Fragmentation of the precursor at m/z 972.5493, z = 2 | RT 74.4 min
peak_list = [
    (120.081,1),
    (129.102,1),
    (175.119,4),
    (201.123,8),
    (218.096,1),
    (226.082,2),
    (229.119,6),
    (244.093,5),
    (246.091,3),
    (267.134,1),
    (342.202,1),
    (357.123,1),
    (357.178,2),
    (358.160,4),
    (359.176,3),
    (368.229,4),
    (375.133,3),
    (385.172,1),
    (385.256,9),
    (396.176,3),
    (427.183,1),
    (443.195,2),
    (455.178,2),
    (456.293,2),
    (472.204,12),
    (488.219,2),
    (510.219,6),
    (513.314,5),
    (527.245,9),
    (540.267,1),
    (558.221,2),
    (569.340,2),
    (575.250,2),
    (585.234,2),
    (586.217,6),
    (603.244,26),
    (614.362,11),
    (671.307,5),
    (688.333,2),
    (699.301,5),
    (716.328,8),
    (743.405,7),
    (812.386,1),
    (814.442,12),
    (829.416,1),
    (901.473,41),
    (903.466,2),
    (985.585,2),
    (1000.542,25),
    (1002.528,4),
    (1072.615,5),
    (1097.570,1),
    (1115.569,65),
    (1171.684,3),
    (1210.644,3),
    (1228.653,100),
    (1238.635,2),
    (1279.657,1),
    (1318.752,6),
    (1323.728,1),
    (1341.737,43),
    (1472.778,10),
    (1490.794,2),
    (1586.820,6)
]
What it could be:
- LLENGVFVSGIVFPTVPR (0.90)
Modifications: none
Molecular formula: C92H146N22O24
Calculated monoisotopic mass: 1943.0880 Da
Mass error: -2.0 ppm
Bond coverage: 6 of 17
Measured neutral mass: 1943.084 Da
Labelled peaks: 120.081 = imm(F), 175.119 = y1, 569.340 = y5, 985.585 = y9, 1072.615 = y10, 1171.684 = y11, 1318.752 = y12

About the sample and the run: The sample was digested using trypsin. Source instrument: Orbitrap Exploris 480.